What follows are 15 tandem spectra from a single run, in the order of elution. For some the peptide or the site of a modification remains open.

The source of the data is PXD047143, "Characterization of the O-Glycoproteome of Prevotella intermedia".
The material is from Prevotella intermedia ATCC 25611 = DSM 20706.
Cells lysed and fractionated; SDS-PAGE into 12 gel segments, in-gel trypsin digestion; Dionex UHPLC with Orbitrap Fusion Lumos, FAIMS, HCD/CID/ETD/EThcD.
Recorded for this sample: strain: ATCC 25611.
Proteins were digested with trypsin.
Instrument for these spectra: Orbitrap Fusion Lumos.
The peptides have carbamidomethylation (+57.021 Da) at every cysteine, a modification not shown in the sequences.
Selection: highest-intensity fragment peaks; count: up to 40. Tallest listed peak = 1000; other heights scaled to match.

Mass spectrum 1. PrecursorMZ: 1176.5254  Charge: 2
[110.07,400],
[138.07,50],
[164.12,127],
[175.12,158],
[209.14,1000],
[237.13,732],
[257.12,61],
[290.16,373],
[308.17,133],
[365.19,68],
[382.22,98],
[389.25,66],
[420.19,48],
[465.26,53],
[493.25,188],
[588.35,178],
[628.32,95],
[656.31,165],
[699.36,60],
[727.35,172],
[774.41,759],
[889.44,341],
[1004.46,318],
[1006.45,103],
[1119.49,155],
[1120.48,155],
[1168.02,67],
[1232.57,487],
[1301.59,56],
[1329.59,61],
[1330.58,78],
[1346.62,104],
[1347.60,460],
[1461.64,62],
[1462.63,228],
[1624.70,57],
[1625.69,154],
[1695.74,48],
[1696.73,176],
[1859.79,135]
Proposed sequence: HVAGQYAYDN(+0.98)LDDDGEAQTLR [very strong]
Monoisotopic mass: 2351.0302 Da
Neutral mass: 2351.036 Da
Annotated peaks: imm(H) (110.07), y1 (175.12), a2 (209.14), b2 (237.13), AGQ internal (257.12), b3-H2O (290.16), b3 (308.17), b4 (365.19), y3 (389.25), AGQY internal (420.19), a5 (465.26), b5 (493.25), y5 (588.35), a6 (628.32), b6 (656.31), a7 (699.36), b7 (727.35), y7 (774.41), y8 (889.44), y9 (1004.46), y10 (1119.49), p-NH3++ (1168.02), y11 (1232.57), y12-H2O (1329.59), y12-H2O isotope (1330.58), y12 (1347.60), y13 (1462.63), y14 (1625.69), y15 (1696.73), y16 (1859.79)

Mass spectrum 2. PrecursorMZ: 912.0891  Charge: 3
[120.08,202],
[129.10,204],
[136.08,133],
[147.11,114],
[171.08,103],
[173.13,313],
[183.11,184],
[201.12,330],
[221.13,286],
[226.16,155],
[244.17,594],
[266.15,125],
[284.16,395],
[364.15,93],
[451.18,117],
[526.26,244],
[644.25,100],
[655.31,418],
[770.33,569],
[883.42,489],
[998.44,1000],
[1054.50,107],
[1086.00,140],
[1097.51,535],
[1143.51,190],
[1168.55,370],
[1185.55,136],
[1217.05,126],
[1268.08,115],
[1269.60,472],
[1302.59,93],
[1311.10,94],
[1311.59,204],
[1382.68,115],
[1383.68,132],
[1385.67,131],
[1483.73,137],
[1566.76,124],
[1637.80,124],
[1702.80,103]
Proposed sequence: ISTFDSGSTHAM(+15.99)TLTAVDLDEN(-17.03)GQPK [weak]; alternatively ISTFDSGSTHAM(+15.99)TLTAVDLDENGQ(-17.03)PK [very weak]
The doubt is over which residue is modified.
Neutral mass: 2733.245 Da
Annotated peaks (best match): imm(F) (120.08), y1-H2O (129.10), y1 (147.11), a2 (173.13), b2-H2O (183.11), b2 (201.12), y2-H2O (226.16), y2 (244.17), b3-H2O (284.16), TFD internal (364.15), STFD internal (451.18), y5 (526.26), y6 (655.31), y7 (770.33), y8 (883.42), y9 (998.44), y21++ (1086.00), y10 (1097.51), y22++ (1143.51), y11 (1168.55), y23++ (1217.05), y12 (1269.60), y25++ (1311.10), y25++ isotope (1311.59), y13 (1382.68), y13 isotope (1383.68), y14 (1483.73), y15-CH4SO (1566.76), y16-CH4SO (1637.80)

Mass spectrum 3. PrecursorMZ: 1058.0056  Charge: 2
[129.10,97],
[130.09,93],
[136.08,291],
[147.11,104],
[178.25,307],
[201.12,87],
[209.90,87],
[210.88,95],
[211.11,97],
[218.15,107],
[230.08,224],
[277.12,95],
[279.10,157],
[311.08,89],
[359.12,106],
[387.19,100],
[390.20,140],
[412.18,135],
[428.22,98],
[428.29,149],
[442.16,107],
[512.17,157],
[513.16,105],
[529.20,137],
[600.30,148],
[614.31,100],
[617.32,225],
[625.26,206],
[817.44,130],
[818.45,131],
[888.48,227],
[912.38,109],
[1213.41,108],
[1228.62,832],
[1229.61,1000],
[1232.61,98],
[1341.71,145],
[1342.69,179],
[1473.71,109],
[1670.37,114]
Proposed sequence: NDNNALMIPQ(+0.98)DATVQVQDK [strong]
Monoisotopic mass: 2113.9950 Da
Neutral mass: 2113.997 Da
Annotated peaks: y1-H2O (129.10), y1-NH3 (130.09), y1 (147.11), TV internal (201.12), b2 (230.08), DATV internal (387.19), y3 (390.20), b5-NH3 (512.17), b5 (529.20), y5-NH3 (600.30), y5 (617.32), b6-NH3 (625.26), y7 (817.44), y7 isotope (818.45), y8 (888.48), y11 (1229.61), y12 (1342.69), y13 (1473.71)

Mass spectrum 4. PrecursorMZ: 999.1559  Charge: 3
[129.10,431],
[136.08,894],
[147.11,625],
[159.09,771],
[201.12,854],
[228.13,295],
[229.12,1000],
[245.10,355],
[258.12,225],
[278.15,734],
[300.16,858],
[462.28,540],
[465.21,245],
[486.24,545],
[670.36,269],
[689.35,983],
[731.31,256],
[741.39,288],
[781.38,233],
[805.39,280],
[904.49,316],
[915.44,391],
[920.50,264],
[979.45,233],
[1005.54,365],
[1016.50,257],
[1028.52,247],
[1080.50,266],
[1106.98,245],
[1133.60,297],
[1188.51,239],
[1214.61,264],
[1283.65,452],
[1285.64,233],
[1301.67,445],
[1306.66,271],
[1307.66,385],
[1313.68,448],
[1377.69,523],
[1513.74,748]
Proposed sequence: none found
Neutral mass: 2994.446 Da

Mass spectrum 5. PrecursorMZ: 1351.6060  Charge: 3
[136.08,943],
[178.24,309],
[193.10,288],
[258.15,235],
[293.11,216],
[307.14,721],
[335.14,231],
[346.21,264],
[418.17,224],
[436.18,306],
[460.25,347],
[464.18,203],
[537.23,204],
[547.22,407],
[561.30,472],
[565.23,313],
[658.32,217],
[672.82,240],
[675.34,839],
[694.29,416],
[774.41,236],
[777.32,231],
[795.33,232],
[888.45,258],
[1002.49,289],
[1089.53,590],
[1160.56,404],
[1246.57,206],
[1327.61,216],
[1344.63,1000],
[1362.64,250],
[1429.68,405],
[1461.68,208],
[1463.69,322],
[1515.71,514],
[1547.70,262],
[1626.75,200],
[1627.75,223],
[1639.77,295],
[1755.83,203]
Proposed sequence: GGGYETFTFGDGLM(+15.99)LSHYAYDKYTW(+15.99)ASNNVNTNAQK [weak]
Neutral mass: 4051.796 Da
Annotated peaks: imm(Y) (136.08), y2-NH3 (258.15), YE internal (293.11), a4 (307.14), b4 (335.14), y3 (346.21), a5 (436.18), y4 (460.25), b5 (464.18), a6 (537.23), b6-H2O (547.22), y5 (561.30), b6 (565.23), y6-NH3 (658.32), y12-H2O++ (672.82), y6 (675.34), b7-H2O (694.29), y7 (774.41), b8-H2O (795.33), y8 (888.45), y9 (1002.49), y10 (1089.53), y11 (1160.56), y12-H2O (1344.63), y12 (1362.64), y13 (1463.69), y14 (1626.75), y14 isotope (1627.75)

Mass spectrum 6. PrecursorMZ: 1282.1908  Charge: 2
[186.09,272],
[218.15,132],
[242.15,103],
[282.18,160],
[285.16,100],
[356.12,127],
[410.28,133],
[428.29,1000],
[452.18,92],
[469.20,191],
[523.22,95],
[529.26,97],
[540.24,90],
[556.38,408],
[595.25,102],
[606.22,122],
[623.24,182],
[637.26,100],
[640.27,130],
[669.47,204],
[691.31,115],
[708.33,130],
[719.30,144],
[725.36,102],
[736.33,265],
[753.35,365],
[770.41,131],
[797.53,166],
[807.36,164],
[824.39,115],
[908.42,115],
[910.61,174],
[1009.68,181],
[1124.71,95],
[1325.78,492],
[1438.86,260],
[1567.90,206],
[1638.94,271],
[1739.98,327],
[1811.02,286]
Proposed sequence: ANVSN(-17.03)GNIATAEISNDVLQLKPLAK [moderate]
Neutral mass: 2562.367 Da
Annotated peaks: b2 (186.09), y2 (218.15), LQ internal (242.15), PLA internal (282.18), b3 (285.16), SN(-17.03)GN internal (356.12), y4-H2O (410.28), y4 (428.29), b5-NH3 (452.18), b5 (469.20), y5 (556.38), b7-NH3 (623.24), b7 (640.27), y6 (669.47), a8 (725.36), b8-NH3 (736.33), b8 (753.35), y7 (797.53), b9-NH3 (807.36), b9 (824.39), b10-NH3 (908.42), y8 (910.61), y9 (1009.68), y10 (1124.71), y12 (1325.78), y13 (1438.86), y14 (1567.90), y15 (1638.94), y16 (1739.98), y17 (1811.02)

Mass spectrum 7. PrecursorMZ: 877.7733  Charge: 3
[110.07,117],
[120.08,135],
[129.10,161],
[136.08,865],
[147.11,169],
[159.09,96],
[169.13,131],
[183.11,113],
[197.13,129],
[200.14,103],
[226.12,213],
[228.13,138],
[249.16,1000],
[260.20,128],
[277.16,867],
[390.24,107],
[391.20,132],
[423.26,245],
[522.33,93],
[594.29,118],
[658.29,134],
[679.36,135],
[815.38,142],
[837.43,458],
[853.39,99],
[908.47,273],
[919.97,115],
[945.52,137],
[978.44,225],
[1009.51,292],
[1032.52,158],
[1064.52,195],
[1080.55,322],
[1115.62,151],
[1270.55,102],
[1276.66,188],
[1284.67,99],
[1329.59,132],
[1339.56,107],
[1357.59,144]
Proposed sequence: no confident match
Neutral mass: 2630.298 Da

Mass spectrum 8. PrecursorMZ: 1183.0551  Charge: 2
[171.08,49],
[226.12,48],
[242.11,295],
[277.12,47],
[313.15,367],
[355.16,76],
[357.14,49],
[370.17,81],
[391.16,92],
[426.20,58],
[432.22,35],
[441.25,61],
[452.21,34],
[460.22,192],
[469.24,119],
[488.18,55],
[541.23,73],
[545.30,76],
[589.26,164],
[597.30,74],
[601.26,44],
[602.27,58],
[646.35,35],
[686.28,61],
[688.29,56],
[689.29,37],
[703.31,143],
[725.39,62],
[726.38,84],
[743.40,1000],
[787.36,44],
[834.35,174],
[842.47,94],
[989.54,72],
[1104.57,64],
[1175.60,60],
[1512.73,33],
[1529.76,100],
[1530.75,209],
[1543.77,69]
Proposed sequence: SGAAFE(+14.02)NMPQE(+14.02)ADFVPTGNVQK [very weak]
Neutral mass: 2364.096 Da
Annotated peaks: PTGN internal (370.17), PTGNV internal (469.24), y5 (545.30), PTGNVQ internal (597.30), y6 (646.35), y7-H2O (725.39), y7-NH3 (726.38), y7 (743.40), y8 (842.47), y9 (989.54), y10 (1104.57), y11 (1175.60), y14 (1543.77)

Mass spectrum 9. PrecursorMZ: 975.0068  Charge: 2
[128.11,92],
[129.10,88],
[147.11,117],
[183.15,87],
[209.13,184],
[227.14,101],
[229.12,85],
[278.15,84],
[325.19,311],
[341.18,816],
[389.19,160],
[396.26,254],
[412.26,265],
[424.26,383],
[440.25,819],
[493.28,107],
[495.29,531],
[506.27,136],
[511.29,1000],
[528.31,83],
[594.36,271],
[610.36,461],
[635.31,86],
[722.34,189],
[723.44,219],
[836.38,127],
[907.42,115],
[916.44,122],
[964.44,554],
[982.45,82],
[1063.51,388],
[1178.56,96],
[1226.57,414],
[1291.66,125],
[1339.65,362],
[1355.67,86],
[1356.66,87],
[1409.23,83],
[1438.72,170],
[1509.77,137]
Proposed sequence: (+42.01)-LAGGVAVLYVGANSEVEMK [strong]
Monoisotopic mass: 1947.9976 Da
Neutral mass: 1947.999 Da
Annotated peaks: a1 (128.11), y1-H2O (129.10), y1 (147.11), b2-H2O (209.13), b2 (227.14), EV internal (229.12), y2 (278.15), b4 (341.18), y3-H2O (389.19), a5 (412.26), b5 (440.25), b6-H2O (493.28), y4 (506.27), b6 (511.29), b7 (610.36), y5 (635.31), y6 (722.34), b8 (723.44), y7 (836.38), y8 (907.42), y9 (964.44), y10 (1063.51), y11 (1226.57), y12 (1339.65), y13 (1438.72), y14 (1509.77)

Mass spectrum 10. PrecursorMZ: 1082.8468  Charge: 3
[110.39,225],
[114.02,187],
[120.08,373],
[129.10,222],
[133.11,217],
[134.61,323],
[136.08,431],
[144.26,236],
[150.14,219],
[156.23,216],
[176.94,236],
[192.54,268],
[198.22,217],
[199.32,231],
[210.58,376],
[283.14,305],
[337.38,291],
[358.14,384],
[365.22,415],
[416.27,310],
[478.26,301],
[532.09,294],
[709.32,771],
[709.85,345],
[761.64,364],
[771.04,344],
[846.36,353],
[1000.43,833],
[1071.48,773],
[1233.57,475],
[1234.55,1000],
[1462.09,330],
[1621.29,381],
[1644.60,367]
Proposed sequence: FKEQDQNLTEIAYFATIYAYQN(+0.98)NDFAK [very weak]; alternatively FKEQDQNLTEIAYFATIYAYQNN(+0.98)DFAK [very weak]
The doubt is over which residue is modified.
Neutral mass: 3245.519 Da
Annotated peaks (best match): imm(F) (120.08), y1-H2O (129.10), imm(Y) (136.08), DQN internal (358.14), y3 (365.22), y6 (709.32), y8 (1000.43), y9 (1071.48), b10 (1233.57), y10 (1234.55)

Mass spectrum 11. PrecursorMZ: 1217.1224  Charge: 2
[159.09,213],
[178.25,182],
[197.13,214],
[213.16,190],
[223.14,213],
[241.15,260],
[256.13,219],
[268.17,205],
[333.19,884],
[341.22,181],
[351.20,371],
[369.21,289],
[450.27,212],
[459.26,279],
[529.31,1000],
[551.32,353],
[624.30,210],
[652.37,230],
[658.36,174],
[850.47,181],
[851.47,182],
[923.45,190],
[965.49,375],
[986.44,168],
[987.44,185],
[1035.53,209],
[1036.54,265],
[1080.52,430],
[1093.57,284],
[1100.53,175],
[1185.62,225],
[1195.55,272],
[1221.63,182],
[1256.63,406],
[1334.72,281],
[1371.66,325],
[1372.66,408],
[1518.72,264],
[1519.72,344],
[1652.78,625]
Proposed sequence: not identified
Neutral mass: 2432.230 Da

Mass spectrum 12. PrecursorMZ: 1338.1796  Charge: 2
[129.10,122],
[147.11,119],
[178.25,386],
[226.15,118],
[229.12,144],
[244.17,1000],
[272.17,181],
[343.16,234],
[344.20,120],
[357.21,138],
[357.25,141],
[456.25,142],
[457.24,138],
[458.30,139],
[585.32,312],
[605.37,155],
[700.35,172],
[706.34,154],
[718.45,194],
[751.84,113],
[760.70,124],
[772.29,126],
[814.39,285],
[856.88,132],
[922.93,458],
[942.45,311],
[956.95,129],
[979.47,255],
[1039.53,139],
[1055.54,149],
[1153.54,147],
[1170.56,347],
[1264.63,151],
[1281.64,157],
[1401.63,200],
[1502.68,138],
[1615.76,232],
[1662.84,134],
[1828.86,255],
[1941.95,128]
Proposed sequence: KLDLDN(+0.98)NQLDACTINDILFTIPK [strong]; alternatively KLDLDNN(+0.98)QLDACTINDILFTIPK [very weak]
The doubt is over which residue is modified.
Monoisotopic mass: 2674.3524 Da
Neutral mass: 2674.345 Da
Annotated peaks (best match): y1-H2O (129.10), y1 (147.11), y2-H2O (226.15), LD internal (229.12), y2 (244.17), IND internal (343.16), b3 (357.21), y3 (357.25), INDI internal (456.25), y4 (458.30), b5 (585.32), y5 (605.37), b6 (700.35), y6 (718.45), b13++ (751.84), b7 (814.39), b16++ (922.93), b8 (942.45), b17++ (979.47), b9 (1055.54), b10-NH3 (1153.54), b10 (1170.56), b12 (1401.63), b13 (1502.68), b14 (1615.76)

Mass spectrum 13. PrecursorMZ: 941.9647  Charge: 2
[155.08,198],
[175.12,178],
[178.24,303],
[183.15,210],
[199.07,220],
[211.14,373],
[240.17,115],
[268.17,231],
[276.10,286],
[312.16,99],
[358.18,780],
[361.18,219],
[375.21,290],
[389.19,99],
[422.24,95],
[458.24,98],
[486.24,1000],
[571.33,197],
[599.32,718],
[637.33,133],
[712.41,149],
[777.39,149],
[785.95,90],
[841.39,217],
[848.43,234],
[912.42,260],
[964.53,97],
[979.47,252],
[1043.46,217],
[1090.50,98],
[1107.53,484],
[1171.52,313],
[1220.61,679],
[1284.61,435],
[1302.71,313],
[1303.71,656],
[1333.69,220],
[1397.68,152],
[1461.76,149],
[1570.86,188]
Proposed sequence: (+42.01)-LAMQIIQMAGM(+15.99)YLGER [strong]
Monoisotopic mass: 1881.9151 Da
Neutral mass: 1881.915 Da
Annotated peaks: y1 (175.12), AGM(+15.99) internal (276.10), b3 (358.18), y3 (361.18), a4 (458.24), b4 (486.24), a5 (571.33), b5 (599.32), y5 (637.33), b6 (712.41), y7-CH4SO (777.39), y7 (841.39), y8-CH4SO (848.43), y8 (912.42), y9-CH4SO (979.47), y9 (1043.46), y10-CH4SO (1107.53), y10 (1171.52), y11-CH4SO (1220.61), y11 (1284.61), y12-CH4SO (1333.69), y12 (1397.68), y13-CH4SO (1461.76)

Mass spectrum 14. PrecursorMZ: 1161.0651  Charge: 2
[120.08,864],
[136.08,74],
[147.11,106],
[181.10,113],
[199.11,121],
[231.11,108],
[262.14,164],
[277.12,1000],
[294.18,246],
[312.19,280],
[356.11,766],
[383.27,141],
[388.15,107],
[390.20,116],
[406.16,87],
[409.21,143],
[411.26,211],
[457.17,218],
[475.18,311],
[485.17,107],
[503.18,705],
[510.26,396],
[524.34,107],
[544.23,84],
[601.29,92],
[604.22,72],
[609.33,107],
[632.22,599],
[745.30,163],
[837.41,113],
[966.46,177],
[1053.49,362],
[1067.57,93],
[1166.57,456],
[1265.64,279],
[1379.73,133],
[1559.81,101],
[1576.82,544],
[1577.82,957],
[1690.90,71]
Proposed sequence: ED(-18.01)EFELPTLVLSENNVTFDK [weak]; alternatively E(-18.01)DEFELPTLVLSENNVTFDK [very weak]; alternatively EDE(-18.01)FELPTLVLSENNVTFDK [very weak]
The doubt is over which residue is modified.
Neutral mass: 2320.116 Da
Annotated peaks (best match): imm(F) (120.08), y1 (147.11), PT-H2O internal (181.10), PT internal (199.11), y2 (262.14), EF internal (277.12), LPT-H2O internal (294.18), LPT internal (312.19), b3 (356.11), EFE-H2O internal (388.15), FEL internal (390.20), EFE internal (406.16), y3 (409.21), PTLV internal (411.26), a4 (475.18), b4-H2O (485.17), b4 (503.18), y4 (510.26), PTLVL internal (524.34), a5 (604.22), y5 (609.33), b5 (632.22), b6 (745.30), y7 (837.41), y8 (966.46), y9 (1053.49), y10 (1166.57), y11 (1265.64), y14-NH3 (1559.81), y14 (1576.82), y14 isotope (1577.82)

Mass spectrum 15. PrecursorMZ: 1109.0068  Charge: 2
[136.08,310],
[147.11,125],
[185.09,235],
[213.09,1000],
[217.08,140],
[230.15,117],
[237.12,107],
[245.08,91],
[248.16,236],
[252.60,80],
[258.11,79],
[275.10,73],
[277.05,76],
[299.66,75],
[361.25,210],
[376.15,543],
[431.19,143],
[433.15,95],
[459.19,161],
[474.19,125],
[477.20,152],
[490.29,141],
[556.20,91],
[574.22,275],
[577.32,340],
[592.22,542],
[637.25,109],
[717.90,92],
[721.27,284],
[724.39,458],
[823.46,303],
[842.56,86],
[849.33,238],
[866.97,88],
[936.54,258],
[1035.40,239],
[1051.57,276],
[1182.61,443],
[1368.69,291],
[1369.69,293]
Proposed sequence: (+26.02)-ADYTDEQWMDIVFSELTK [strong]
Monoisotopic mass: 2215.9984 Da
Neutral mass: 2215.999 Da
Annotated peaks: imm(Y) (136.08), y1 (147.11), a2 (185.09), b2 (213.09), TD internal (217.08), y2-H2O (230.15), DE internal (245.08), y2 (248.16), EQ internal (258.11), y3 (361.25), b3 (376.15), WMD internal (433.15), b4-H2O (459.19), TDEQ internal (474.19), b4 (477.20), y4 (490.29), b5-H2O (574.22), y5 (577.32), b5 (592.22), b6 (721.27), y6 (724.39), y7 (823.46), b7 (849.33), y8 (936.54), b8 (1035.40), y9 (1051.57), y10 (1182.61), y11 (1368.69), y11 isotope (1369.69)